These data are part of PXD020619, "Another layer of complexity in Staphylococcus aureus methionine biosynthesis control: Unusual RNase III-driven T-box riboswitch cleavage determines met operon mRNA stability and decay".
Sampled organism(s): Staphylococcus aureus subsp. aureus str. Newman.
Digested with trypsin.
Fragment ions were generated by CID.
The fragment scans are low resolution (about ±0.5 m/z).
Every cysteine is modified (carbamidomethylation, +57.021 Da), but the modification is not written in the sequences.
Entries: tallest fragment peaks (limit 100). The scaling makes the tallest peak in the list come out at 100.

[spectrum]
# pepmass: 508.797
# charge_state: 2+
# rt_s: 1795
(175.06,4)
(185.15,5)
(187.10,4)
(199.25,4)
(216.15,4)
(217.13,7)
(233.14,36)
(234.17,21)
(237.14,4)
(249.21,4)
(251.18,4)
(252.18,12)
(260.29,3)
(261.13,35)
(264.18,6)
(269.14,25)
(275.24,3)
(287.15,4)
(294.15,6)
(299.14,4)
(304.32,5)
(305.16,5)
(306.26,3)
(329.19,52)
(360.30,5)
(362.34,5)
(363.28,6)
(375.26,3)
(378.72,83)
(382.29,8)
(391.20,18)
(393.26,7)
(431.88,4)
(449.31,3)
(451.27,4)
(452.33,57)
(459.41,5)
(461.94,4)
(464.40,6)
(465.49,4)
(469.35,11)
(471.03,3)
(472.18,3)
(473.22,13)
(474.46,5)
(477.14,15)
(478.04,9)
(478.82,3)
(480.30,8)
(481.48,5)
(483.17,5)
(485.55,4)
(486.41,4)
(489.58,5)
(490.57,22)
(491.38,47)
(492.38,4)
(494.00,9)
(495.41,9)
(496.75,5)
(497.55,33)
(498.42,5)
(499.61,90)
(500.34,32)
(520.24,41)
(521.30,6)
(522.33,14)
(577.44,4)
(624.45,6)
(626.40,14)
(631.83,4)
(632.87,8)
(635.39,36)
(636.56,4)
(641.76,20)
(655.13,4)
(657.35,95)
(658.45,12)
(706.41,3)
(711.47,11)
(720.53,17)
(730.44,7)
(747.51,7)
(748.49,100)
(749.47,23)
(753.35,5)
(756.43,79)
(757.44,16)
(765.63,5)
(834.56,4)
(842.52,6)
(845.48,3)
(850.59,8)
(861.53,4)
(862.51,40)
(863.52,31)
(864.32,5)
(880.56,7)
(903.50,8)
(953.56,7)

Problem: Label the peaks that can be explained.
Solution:
- y2 +NK[Label:13C(6)15N(2)], 269.14
- y3 +I, 382.29
- y4 +L, 495.41
- y5 +E, 624.45
- y7 +PE, 850.59
- b2 +R[Label:13C(6)15N(4)]P, 264.18
- b3 +E, 393.26
- b4 +E, 522.33
- b5 +L, 635.39
- b6 +I, 748.49
- b7 +N, 862.51
- y2-H2O, 251.18
- y2-NH3, 252.18
- b3-H2O, 375.26
- b6-H2O, 730.44
- b7-NH3, 845.48
- p-H2O++, 499.61
- b5 M+1, 636.56
- b6 M+1, 749.47

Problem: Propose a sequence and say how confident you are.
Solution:
- R[Label:13C(6)15N(4)]PEELINK[Label:13C(6)15N(2)] 99%